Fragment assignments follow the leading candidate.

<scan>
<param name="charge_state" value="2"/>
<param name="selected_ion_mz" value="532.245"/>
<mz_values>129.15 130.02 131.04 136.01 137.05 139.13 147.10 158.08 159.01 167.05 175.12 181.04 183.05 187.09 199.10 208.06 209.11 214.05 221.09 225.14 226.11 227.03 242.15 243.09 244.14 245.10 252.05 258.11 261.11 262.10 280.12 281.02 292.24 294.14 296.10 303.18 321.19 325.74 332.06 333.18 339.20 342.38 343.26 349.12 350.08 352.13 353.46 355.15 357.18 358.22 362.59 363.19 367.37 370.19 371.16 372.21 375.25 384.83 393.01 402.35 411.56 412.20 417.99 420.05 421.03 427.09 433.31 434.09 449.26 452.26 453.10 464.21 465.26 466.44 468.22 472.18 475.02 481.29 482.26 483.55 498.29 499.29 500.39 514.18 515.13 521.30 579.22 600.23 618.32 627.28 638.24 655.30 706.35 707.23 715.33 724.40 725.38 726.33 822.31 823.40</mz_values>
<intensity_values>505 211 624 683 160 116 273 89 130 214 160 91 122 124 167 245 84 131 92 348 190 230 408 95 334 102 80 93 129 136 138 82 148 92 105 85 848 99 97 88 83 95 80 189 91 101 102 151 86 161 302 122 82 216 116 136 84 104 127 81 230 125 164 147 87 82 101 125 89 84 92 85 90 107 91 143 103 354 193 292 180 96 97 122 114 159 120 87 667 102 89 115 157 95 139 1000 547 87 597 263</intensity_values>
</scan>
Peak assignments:
147.10: y1 +K
244.14: y2 +P
822.31: y7
242.15: b2 +LQ
339.20: b3 +P
129.15: y1-H2O
370.19: y4-H3PO4
498.29: y5-H3PO4
627.28: y6-H3PO4
724.40: y7-H3PO4
225.14: b2-NH3
321.19: b3-H2O
214.05: a2
468.22: y4 or b4
579.22: b5-NH3 or y5-NH3
823.40: y7 iso1
Match: LQPEQGS[Phospho]PK [almost certain, 99%]
Theoretical neutral mass: 1062.4747 Da
Taxon: Mus musculus
Precursor neutral mass: 1062.475 Da

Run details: The sample was prepared from Mus musculus. What were the spectra measured on? Orbitrap Fusion Lumos. Fragment masses are of low resolution, good to about 0.5 m/z.